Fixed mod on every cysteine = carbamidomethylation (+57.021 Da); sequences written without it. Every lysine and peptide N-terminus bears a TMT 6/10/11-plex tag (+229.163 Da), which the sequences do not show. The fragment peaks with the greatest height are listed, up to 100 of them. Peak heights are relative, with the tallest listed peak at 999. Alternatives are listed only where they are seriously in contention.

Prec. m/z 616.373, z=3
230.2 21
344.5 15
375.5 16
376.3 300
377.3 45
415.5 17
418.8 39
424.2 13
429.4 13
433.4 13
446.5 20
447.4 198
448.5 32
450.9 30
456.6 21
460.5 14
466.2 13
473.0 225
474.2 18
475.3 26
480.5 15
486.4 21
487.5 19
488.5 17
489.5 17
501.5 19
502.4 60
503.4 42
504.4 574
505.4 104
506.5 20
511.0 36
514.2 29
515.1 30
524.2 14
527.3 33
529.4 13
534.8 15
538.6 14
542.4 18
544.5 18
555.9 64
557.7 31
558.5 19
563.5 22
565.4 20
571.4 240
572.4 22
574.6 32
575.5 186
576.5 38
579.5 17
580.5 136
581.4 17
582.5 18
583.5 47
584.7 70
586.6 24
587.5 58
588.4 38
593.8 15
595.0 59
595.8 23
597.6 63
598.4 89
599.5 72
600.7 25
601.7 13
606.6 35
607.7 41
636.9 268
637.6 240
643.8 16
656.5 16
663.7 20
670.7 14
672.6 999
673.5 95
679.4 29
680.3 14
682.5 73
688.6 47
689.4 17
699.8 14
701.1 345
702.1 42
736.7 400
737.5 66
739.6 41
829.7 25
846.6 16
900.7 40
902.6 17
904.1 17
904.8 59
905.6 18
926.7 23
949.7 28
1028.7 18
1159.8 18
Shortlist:
- LISLDMGSLIAGAK | 0.99
Mods: only the fixed ones
Molecular formula: C77[13C]8H149N17[15N]2O23S
Monoisotopic mass: 1846.1004 Da
Share of listed intensity explained: 59%
Backbone bonds with an ion: 6 of 13
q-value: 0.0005
Source protein: Chaperone protein ClpB 2 (clpB2, O34209)
Protein positions: 241-254
Order taken from the database: L1-I2, S3-L9
Peak identities: 376.3 -> y1, 377.3 -> y1+i, 447.4 -> y2, 448.5 -> y2+i, 456.6 -> b2, 486.4 -> y3-18, 504.4 -> y3, 505.4 -> y3+i, 571.4 -> b9-18(2+), 575.5 -> y4, 576.5 -> y4+i, 580.5 -> b9(2+), 636.9 -> b10(2+), 672.6 -> b11(2+), 688.6 -> y5, 689.4 -> y5+i, 701.1 -> b12(2+), 736.7 -> b13(2+)

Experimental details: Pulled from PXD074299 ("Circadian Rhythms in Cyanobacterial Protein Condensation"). The sample was sourced from Synechococcus elongatus PCC 7942 = FACHB-805. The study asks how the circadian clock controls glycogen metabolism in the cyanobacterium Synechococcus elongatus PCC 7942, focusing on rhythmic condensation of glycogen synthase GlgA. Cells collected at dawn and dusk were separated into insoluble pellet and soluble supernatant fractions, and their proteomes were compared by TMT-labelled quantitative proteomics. The proteins had been digested by trypsin. For these measurements the instrument was Orbitrap Fusion Lumos and fragmentation was done by CID. MS2 resolution: low (0.5 m/z tolerance).